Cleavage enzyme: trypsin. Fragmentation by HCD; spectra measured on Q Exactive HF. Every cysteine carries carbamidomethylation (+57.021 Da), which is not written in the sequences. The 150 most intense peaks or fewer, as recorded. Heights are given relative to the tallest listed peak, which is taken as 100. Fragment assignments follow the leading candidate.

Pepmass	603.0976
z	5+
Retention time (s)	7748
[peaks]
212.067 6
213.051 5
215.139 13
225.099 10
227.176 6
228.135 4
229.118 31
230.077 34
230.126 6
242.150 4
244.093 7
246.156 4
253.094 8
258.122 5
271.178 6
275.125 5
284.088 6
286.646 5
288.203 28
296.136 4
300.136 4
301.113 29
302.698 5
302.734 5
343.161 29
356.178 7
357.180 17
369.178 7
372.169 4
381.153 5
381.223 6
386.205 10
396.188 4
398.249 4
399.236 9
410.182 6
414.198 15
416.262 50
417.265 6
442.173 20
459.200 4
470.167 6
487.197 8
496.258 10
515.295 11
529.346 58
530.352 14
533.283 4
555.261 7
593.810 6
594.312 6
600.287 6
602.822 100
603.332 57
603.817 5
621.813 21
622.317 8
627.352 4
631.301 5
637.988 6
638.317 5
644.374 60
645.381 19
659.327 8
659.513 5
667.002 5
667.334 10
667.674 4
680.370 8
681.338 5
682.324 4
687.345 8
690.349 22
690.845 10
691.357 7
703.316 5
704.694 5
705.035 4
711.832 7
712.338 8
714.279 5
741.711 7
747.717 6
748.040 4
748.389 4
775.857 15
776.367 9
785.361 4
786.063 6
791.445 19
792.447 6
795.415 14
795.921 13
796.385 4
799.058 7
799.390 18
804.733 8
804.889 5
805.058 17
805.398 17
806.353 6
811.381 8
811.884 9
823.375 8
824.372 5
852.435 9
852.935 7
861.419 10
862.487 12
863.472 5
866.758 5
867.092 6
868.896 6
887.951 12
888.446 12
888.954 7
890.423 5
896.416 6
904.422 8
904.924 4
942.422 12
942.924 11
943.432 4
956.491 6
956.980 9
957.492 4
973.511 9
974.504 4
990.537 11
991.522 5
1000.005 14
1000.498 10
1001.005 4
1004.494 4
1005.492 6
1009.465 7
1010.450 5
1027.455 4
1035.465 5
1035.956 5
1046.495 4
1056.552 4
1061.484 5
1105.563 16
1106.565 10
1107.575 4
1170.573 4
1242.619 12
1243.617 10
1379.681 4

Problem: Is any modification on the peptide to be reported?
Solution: None.

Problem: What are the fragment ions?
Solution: y2 +IR 288.203 | y3 +Q 416.262 | y4 +L 529.346 | y5 +D 644.374 | y6 +F 791.445 | y7 +A 862.487 | y8 +Q 990.537 | y9 +D 1105.563 | y10 +H 1242.619 | y10 2+ 621.813 | y11 +H 1379.681 | y11 2+ 690.349 | y13 2+ +PL 795.415 | y14 2+ +N 852.435 | y15 2+ +A 887.951 | y16 2+ +H 956.491 | y16 3+ 637.988 | y17 2+ +S 1000.005 | y17 3+ 667.002 | y18 2+ +I 1056.552 | y18 3+ 704.694 | y19 3+ +E 747.717 | y21 3+ +GN 804.733 | y22 3+ +W 866.758 | b2 +ID 229.118 | b3 +N 343.161 | b4 +A 414.198 | b5 +W 600.287 | b13 2+ 711.832 | y2-NH3 271.178 | y3-H2O 398.249 | y3-NH3 399.236 | y5-NH3 627.352 | y8-NH3 973.511 | y11-H2O 2+ 681.338 | b4-H2O 396.188 | b13-NH3 2+ 703.316 | a4 386.205 | prec 3+ 1004.494 | internal SH 225.099 | internal DN 230.077 | internal LQ 242.150 | internal NE 244.093 | internal HD 253.094 | internal AW 258.122 | internal HH 275.125 | internal SHA 296.136 | internal DNA 301.113 | internal NAW 372.169 | internal HDQ 381.153 | internal DNAW 487.197 | y3 iso1 417.265 | y4 iso1 530.352 | y10 2+ iso1 622.317 | y16 3+ iso1 638.317 | y5 iso1 645.381 | y17 3+ iso1 667.334 | y17 3+ iso2 667.674 | y11 2+ iso1 690.845 | b13 2+ iso1 712.338 | y6 iso1 792.447 | y13 2+ iso1 795.921 | y14 2+ iso1 852.935 | y22 3+ iso1 867.092 | y15 2+ iso1 888.446 | y15 2+ iso2 888.954 | y17 2+ iso1 1000.498 | y17 2+ iso2 1001.005 | y9 iso1 1106.565 | y9 iso2 1107.575 | y10 iso1 1243.617

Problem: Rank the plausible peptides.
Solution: IDNAWGNEISHANPLHHDQAFDLQIR
Probability: 99%

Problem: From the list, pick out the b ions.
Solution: b2, b3, b4, b5 and b13.

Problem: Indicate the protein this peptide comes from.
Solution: Galectin (lec-9, G5EC10, Caenorhabditis elegans), residues 68 to 93.

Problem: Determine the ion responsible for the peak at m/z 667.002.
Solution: What appears at m/z 667.002 is y17 3+, namely the last 17 residues (SHANPLHHDQAFDLQIR), charge 3+.

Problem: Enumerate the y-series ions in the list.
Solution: y2, y3, y4, y5, y6, y7, y8, y9, y10, y11, y13, y14, y15, y16, y17, y18, y19, y21 and y22.